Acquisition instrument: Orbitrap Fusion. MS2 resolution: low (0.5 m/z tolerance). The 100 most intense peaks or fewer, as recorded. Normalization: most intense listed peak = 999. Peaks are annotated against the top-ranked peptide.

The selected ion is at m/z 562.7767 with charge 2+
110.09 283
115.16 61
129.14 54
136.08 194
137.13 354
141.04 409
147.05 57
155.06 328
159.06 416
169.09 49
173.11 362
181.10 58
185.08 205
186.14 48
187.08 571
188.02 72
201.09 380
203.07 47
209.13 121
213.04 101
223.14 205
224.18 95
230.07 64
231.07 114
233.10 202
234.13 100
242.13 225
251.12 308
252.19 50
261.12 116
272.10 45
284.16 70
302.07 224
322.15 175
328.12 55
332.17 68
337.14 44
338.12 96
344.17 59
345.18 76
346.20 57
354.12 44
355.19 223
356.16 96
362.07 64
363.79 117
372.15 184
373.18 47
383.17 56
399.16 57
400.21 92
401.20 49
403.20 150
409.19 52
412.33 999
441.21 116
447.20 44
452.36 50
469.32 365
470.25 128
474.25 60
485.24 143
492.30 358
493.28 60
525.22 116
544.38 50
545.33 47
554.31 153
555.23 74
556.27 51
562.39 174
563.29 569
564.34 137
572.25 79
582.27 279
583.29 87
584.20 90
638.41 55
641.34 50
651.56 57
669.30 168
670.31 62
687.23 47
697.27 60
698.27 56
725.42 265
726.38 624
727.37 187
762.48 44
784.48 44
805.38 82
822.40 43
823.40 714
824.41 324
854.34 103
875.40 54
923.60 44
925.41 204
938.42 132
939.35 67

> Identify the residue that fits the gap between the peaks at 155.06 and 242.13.
The difference is 87.07, which corresponds to serine (S), residue mass 87.03.

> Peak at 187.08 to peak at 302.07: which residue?
The separation is 114.99, consistent with aspartate (D) at residue mass 115.03.

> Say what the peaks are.
110.09 immonium H, 136.08 immonium Y, 137.13 y1-H2O, 155.06 y1, 159.06 a2, 169.09 b2-H2O, 187.08 b2, 242.13 y2, 284.16 b3-H2O, 302.07 b3, 355.19 y3, 363.79 y6 2+, 399.16 b4, 412.33 y7 2+, 474.25 y4-H2O, 492.30 y4, 493.28 y4 isotope, 726.38 y6, 727.37 y6 isotope, 805.38 y7-H2O, 823.40 y7, 824.41 y7 isotope, 938.42 y8, 939.35 y8 isotope

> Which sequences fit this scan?
1. ADDPYAHLSK[+8.0142] (99%)

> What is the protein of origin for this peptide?
ATP-binding cassette sub-family F member 1 (ABCF1, Q8NE71), residues 246 to 255.

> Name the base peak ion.
Assignment for m/z 412.33: y7 2+, i.e. the last 7 residues (PYAHLSK), charge 2+.

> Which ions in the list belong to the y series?
y1, y2, y3, y4, y6, y7 and y8.

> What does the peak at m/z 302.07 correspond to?
m/z 302.07, ion b3, the first 3 residues (ADD), charge 1+.